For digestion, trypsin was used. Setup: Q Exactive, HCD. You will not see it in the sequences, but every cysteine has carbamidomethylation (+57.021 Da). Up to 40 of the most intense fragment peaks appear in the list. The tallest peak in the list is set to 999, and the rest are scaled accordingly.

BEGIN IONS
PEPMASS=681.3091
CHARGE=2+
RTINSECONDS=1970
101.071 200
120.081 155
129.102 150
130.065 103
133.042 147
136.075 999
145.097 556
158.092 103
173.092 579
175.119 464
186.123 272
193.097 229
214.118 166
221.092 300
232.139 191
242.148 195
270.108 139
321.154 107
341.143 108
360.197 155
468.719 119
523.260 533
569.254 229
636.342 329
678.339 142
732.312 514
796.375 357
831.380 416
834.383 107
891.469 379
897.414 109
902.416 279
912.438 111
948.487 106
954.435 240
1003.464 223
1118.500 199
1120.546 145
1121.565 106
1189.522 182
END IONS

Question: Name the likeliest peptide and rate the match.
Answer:
1. TAADTAVYYCAR - 99%

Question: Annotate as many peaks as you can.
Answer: 133.042 [imm. C(cam)], 136.075 [imm. Y], 145.097 [a2], 158.092 [y1-NH3], 173.092 [b2], 175.119 [y1], 341.143 [b4-H2O], 569.254 [y4], 732.312 [y5], 831.380 [y6], 902.416 [y7], 1003.464 [y8], 1118.500 [y9], 1189.522 [y10]

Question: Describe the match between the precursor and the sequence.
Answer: The calculated m/z comes out at 681.3114, for an error of -3.3 ppm.

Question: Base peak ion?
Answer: mz=136.075; ion=imm. Y; description=the immonium ion of tyrosine

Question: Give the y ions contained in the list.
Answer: y1, y4, y5, y6, y7, y8, y9 and y10.

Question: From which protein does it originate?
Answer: Immunoglobulin heavy variable 4-4 (IGHV4-4, A0A075B6R2, Homo sapiens), residues 106 to 117; number of other genes with the same peptide: 8.